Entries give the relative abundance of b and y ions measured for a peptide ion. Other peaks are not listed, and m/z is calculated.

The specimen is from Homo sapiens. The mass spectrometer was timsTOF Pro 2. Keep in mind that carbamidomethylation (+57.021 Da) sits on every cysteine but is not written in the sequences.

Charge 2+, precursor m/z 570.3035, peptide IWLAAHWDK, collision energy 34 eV
[1026.52,25] <y8+>
[878.47,6] <b7+>
[840.44,100] <y7+>
[727.35,54] <y6+>
[692.39,39] <b6+>
[656.32,20] <y5+>
[585.28,33] <y4+>
[555.33,37] <b5+>
[484.29,35] <b4+>
[448.22,54] <y3+>
[413.25,14] <b3+>
[300.17,31] <b2+>

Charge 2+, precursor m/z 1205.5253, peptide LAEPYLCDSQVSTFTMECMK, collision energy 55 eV
[1363.62,45] <b12+>
[1177.52,26] <b10+>
[1134.46,100] <y9+>
[1049.46,68] <b9+>
[1047.43,57] <y8+>
[946.38,37] <y7+>
[847.40,32] <b7+>
[799.31,47] <y6+>
[698.27,76] <y5+>
[687.37,41] <b6+>
[567.23,49] <y4+>

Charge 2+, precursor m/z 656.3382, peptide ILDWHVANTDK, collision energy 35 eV
[1198.59,6] <y10+>
[1165.56,12] <b10+>
[1085.50,49] <y9+>
[1050.54,6] <b9+>
[970.47,25] <y8+>
[949.49,16] <b8+>
[835.45,16] <b7+>
[784.39,97] <y7+>
[764.41,34] <b6+>
[665.34,30] <b5+>
[647.34,100] <y6+>
[548.27,98] <y5+>
[528.28,29] <b4+>
[477.23,31] <y4+>
[363.19,20] <y3+>
[342.20,48] <b3+>
[262.14,8] <y2+>
[227.18,17] <b2+>

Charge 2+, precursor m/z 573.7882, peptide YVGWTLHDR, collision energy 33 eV
[983.51,30] <y8+>
[884.44,100] <y7+>
[857.43,24] <b7+>
[827.42,39] <y6+>
[641.34,74] <y5+>
[540.29,34] <y4+>
[427.20,83] <y3+>

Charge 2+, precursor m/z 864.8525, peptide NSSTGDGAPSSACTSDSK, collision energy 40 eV
[1582.59,89] <b17+>
[1282.52,36] <y13+>
[1167.49,37] <y12+>
[1110.47,72] <y11+>
[1039.44,60] <y10+>
[942.38,58] <y9+>
[855.35,53] <y8+>
[768.32,100] <y7+>
[697.28,76] <y6+>
[690.27,47] <b8+>
[562.21,21] <b6+>
[436.20,95] <y4+>

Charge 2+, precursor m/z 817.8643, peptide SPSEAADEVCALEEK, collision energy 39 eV
[1363.60,26] <y12+>
[1234.56,31] <y11+>
[1163.52,38] <y10+>
[1117.45,15] <b11+>
[1092.49,100] <y9+>
[977.46,86] <y8+>
[886.38,25] <b9+>
[848.42,45] <y7+>
[787.31,38] <b8+>
[749.35,54] <y6+>
[658.27,43] <b7+>
[589.32,67] <y5+>
[543.24,51] <b6+>
[518.28,55] <y4+>
[472.20,44] <b5+>
[405.20,57] <y3+>
[401.17,13] <b4+>
[276.16,71] <y2+>
[272.12,49] <b3+>